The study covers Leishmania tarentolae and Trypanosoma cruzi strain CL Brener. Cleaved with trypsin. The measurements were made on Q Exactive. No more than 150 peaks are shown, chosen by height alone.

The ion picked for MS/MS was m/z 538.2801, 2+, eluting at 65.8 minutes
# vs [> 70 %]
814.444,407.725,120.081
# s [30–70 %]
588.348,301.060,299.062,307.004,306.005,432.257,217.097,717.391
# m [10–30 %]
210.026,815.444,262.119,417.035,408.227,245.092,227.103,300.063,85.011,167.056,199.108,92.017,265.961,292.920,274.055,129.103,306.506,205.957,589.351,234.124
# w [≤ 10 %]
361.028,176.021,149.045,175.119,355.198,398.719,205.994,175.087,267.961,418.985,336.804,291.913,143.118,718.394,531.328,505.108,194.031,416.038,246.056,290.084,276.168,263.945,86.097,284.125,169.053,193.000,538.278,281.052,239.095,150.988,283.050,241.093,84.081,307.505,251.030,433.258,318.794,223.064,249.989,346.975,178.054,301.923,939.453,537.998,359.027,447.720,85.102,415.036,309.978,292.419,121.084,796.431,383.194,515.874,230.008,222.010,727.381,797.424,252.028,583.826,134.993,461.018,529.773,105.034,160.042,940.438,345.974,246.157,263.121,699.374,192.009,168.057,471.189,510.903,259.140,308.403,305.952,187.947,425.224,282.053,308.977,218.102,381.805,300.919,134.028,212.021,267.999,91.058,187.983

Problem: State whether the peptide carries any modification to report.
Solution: No modification to report.

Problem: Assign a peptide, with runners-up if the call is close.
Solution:
* FNPEGVGVTR (99%)

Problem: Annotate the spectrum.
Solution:
| m/z | ion |
|---|---|
| 120.081 | imm(F) |
| 121.084 | imm(F) 13C |
| 175.119 | y1 |
| 199.108 | internal PE-CO |
| 227.103 | internal PE |
| 234.124 | a2 |
| 245.092 | b2-NH3 |
| 259.140 | y2-NH3 |
| 262.119 | b2 |
| 263.121 | b2 13C |
| 276.168 | y2 |
| 284.125 | internal PEG |
| 383.194 | internal PEGV |
| 398.719 | y8-H2O^2 |
| 407.725 | y8^2 |
| 408.227 | y8^2 13C |
| 432.257 | y4 |
| 433.258 | y4 13C |
| 471.189 | b4-NH3 |
| 529.773 | p-NH3^2 |
| 531.328 | y5 |
| 538.278 | p^2 |
| 588.348 | y6 |
| 589.351 | y6 13C |
| 699.374 | y7-H2O |
| 717.391 | y7 |
| 718.394 | y7 13C |
| 796.431 | y8-H2O |
| 797.424 | y8-NH3 |
| 814.444 | y8 |
| 815.444 | y8 13C |

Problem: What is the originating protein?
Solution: Uncharacterized protein (Tc00.1047053510285.110, Q4DIS6, Trypanosoma cruzi), residues 58 to 67; number of other genes with the same peptide: 1.

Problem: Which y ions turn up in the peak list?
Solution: y1, y2, y4, y5, y6, y7 and y8.

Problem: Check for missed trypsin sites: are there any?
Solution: The peptide contains none.